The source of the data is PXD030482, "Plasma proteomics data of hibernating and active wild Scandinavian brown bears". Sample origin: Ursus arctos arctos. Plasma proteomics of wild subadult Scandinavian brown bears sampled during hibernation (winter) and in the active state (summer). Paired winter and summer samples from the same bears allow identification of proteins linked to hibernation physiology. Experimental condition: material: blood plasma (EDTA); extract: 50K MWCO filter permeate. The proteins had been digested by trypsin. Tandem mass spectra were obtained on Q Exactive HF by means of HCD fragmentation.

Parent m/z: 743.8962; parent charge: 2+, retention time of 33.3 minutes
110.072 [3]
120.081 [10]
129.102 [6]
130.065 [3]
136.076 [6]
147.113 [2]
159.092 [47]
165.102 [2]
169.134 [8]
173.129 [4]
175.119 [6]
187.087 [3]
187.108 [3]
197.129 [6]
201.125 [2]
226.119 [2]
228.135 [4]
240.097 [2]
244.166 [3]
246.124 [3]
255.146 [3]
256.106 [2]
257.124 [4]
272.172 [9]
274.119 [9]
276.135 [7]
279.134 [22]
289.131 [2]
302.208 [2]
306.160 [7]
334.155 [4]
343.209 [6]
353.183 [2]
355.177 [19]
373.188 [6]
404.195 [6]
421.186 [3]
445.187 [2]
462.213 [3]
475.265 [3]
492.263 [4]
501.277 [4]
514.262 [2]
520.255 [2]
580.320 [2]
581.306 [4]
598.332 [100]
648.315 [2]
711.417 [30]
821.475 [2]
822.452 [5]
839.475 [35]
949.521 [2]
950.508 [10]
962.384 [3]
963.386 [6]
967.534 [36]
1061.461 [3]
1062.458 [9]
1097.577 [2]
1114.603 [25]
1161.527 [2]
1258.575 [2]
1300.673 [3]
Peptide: VSWFQQLPGTAPR [secure, 99%]
Molecular formula: C69H103N19O18
Precursor error: +3.4 ppm
Share of listed intensity explained: 78%
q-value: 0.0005
Precursor neutral mass: 1485.778 Da
Residues the ladder does not order: V1-S2, G9-T10
Fragment matches:
110.072 [3] unknown
120.081 [10] immonium F
129.102 [6] unknown
130.065 [3] unknown
136.076 [6] unknown
147.113 [2] unknown
159.092 [47] immonium W
165.102 [2] unknown
169.134 [8] unknown
173.129 [4] unknown
175.119 [6] y1
187.087 [3] unknown
187.108 [3] b2
197.129 [6] unknown
201.125 [2] unknown
226.119 [2] unknown
228.135 [4] unknown
240.097 [2] unknown
244.166 [3] unknown
246.124 [3] int. SW-28
255.146 [3] y2-17
256.106 [2] int. SW-18
257.124 [4] int. QQ
272.172 [9] y2
274.119 [9] int. SW
276.135 [7] int. FQ
279.134 [22] unknown
289.131 [2] unknown
302.208 [2] unknown
306.160 [7] int. WF-28
334.155 [4] int. WF
343.209 [6] y3
353.183 [2] unknown
355.177 [19] b3-18
373.188 [6] b3
404.195 [6] int. FQQ
421.186 [3] int. SWF
445.187 [2] unknown
462.213 [3] int. WFQ
475.265 [3] y9-18^2+
492.263 [4] a4
501.277 [4] y5
514.262 [2] unknown
520.255 [2] b4
580.320 [2] y6-18
581.306 [4] y6-17
598.332 [100] y6
648.315 [2] b5
711.417 [30] y7
821.475 [2] unknown
822.452 [5] y8-17
839.475 [35] y8
949.521 [2] y9-18
950.508 [10] y9-17
962.384 [3] unknown
963.386 [6] unknown
967.534 [36] y9
1061.461 [3] unknown
1062.458 [9] unknown
1097.577 [2] y10-17
1114.603 [25] y10
1161.527 [2] unknown
1258.575 [2] unknown
1300.673 [3] y11